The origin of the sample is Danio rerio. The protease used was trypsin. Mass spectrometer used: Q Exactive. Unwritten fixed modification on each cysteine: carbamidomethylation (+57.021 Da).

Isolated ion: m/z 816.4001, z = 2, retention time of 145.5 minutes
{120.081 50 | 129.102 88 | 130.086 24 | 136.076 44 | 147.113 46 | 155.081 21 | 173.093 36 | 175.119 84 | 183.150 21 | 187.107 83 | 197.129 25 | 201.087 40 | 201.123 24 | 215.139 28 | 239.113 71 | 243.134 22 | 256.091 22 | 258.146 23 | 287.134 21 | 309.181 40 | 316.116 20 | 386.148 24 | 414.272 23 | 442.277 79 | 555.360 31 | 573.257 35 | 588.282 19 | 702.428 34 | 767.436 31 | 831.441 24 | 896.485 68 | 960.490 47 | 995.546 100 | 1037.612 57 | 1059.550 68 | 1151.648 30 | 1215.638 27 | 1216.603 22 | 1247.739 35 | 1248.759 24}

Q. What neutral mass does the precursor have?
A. In daltons, 1630.786, from (m/z − 1.00728) × 2.

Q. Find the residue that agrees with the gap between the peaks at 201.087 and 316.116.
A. Taking the difference yields 115.029, in agreement with aspartate (D), residue mass 115.027.

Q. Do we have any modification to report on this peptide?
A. Affirmative: oxidation on M9.

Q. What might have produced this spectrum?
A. AEDTGVVEM(+15.99)ELPVAR
Probability: 0.99

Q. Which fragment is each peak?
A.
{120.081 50 unassigned | 129.102 88 unassigned | 130.086 24 unassigned | 136.076 44 unassigned | 147.113 46 unassigned | 155.081 21 unassigned | 173.093 36 a2 | 175.119 84 y1 | 183.150 21 unassigned | 187.107 83 unassigned | 197.129 25 unassigned | 201.087 40 b2 | 201.123 24 unassigned | 215.139 28 unassigned | 239.113 71 unassigned | 243.134 22 unassigned | 256.091 22 unassigned | 258.146 23 int TGV | 287.134 21 unassigned | 309.181 40 unassigned | 316.116 20 b3 | 386.148 24 unassigned | 414.272 23 unassigned | 442.277 79 y4 | 555.360 31 y5 | 573.257 35 b6 | 588.282 19 unassigned | 702.428 34 unassigned | 767.436 31 y7-CH4SO | 831.441 24 y7 | 896.485 68 y8-CH4SO | 960.490 47 y8 | 995.546 100 y9-CH4SO | 1037.612 57 unassigned | 1059.550 68 y9 | 1151.648 30 y11-CH4SO | 1215.638 27 y11 | 1216.603 22 unassigned | 1247.739 35 unassigned | 1248.759 24 unassigned}

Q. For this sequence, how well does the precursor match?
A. Compared with the calculated m/z (816.4009), the error amounts to -1.0 ppm.

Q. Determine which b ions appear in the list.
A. b2, b3 and b6.

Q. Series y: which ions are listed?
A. y1, y4, y5, y7, y8, y9 and y11.

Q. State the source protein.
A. Phytanoyl-CoA 2-hydroxylase interacting protein-like a isoform X1 (phyhipla, A0AC58HNW6), residues 38 to 52.